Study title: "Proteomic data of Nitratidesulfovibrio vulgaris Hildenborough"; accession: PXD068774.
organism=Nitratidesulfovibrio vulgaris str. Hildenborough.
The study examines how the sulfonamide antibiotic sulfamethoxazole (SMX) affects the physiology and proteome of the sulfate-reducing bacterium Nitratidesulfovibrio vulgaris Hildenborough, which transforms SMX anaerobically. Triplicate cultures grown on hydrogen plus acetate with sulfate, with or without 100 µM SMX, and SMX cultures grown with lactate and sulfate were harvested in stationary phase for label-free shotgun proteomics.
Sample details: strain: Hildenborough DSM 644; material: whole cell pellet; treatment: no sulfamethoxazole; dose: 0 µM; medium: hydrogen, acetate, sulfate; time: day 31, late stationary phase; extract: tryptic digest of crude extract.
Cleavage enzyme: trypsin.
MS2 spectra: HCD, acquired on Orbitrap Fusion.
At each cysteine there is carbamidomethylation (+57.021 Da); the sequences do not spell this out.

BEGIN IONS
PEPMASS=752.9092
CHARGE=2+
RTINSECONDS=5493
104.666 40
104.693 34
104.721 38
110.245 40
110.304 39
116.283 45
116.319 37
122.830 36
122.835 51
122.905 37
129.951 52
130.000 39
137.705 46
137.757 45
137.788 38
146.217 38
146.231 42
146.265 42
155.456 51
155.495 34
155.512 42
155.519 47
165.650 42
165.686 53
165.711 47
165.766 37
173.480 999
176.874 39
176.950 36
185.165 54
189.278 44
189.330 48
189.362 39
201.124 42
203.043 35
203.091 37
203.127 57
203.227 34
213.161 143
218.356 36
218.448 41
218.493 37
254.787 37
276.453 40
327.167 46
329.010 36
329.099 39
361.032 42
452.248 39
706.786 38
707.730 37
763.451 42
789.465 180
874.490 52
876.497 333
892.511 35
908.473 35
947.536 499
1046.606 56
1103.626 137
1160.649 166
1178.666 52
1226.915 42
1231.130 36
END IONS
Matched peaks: 789.465 = y7 | 876.497 = y8 | 947.536 = y9 | 1046.606 = y10 | 1103.626 = y11 | 1160.649 = y12 | 327.167 = b4-H2O
Candidate: VGSTGGVASGPISFLR
Confidence: 0.90
Not ruled out: n/a
Mods: none; Theoretical neutral mass: 1503.8045 Da; Intensity explained: 29%; From protein: Vitamin B12-dependent ribonucleotide reductase (DVU_3379, Q725P5); Species: Nitratidesulfovibrio vulgaris; Precursor neutral mass: 1503.804 Da; Residues whose order the peaks leave open: V1-T4, G10-R16